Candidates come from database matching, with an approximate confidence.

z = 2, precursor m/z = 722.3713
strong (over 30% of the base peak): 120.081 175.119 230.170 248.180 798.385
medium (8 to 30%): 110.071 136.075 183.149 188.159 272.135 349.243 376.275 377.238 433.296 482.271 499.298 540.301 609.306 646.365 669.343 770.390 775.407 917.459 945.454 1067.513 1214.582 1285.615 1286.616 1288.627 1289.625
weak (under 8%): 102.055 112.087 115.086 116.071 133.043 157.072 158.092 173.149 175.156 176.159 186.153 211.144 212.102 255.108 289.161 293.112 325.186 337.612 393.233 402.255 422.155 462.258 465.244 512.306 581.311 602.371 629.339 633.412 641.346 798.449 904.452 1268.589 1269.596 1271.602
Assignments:
ion	m/z
y1+ +R	175.12
y2+ +N	289.16
y4+ +PI	499.30
y5+ +F	646.37
y6+ +E	775.41
y7+ +E	904.45
y8+ +Y	1067.51
b1+ +(+229.16)-F	377.24
b2+ +Y	540.30
b3+ +E	669.34
b4+ +E	798.39
b5+ +F	945.45
y1-NH3+	158.09
y2-NH3+	272.14
y4-NH3+	482.27
y5-NH3+	629.34
a1+	349.24
a2+	512.31
a3+	641.35
a4+	770.39
a5+	917.46
int(PI-CO)	183.15
int(PI)	211.14
int(YE)	293.11
int(PIN)	325.19
int(YEE)	422.16
imm. E	102.06
imm. R-NH3	112.09
imm. F	120.08
imm. Y	136.08
intact tag	230.17
Peptide: (+229.16)-FYEEFPINR
Confidence in the match: high, 90%
Runners-up: none close
Formula: C66[13C]4H99N14[15N]O18; Bond coverage: 7 of 8; Source protein: N-acetylgalactosamine-6-sulfatase (Galns, Q571E4); Organism: Mus musculus; Precursor neutral mass: 1442.728 Da; Order not fixed by the main ion series: P6-I7

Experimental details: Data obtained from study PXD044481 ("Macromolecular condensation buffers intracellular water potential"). The specimen is from Mus musculus. Sample details: material: primary lung fibroblasts; tmt channels: control, hypoosmotic, hyperosmotic, low temperature, high temperature (duplicates) mixed in one run. Proteins were digested with trypsin. Instrument = Q Exactive; fragmentation = HCD.